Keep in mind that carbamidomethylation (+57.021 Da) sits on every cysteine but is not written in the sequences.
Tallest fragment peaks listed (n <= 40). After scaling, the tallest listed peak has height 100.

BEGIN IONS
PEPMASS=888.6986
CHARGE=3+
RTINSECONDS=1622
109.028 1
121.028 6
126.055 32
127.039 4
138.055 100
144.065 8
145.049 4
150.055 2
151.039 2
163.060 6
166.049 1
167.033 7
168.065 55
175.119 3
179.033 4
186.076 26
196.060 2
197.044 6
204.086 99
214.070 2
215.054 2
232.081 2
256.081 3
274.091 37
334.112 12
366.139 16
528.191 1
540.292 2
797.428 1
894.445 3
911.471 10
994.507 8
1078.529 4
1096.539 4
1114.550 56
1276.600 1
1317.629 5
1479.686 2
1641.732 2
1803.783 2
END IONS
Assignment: NGSLFAFR plus an N-glycan near 1752 Da; its composition is open, taking the precursor as the M+1 isotope peak
Confidence: probable, 90%
Peak identities:
mz,ion
138.055,HexNAc fragment oxonium
204.086,HexNAc oxonium
1114.550,Y1
168.065,HexNAc-2H2O oxonium
274.091,NeuAc-H2O oxonium
186.076,HexNAc-H2O oxonium
366.139,HexHexNAc oxonium
911.471,Y0
144.065,HexNAc fragment oxonium
1317.629,Y2
175.119,y1
1641.732,Y4
1479.686,Y3
1803.783,Y5
540.292,y4
528.191,Hex2HexNAc oxonium
797.428,y7

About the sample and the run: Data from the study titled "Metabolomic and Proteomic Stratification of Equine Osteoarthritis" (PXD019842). The biological material was derived from Equus caballus. Conditions of this sample: material: synovial fluid; extract: ProteoMiner depleted. The protease used was trypsin. Instrument = Q Exactive.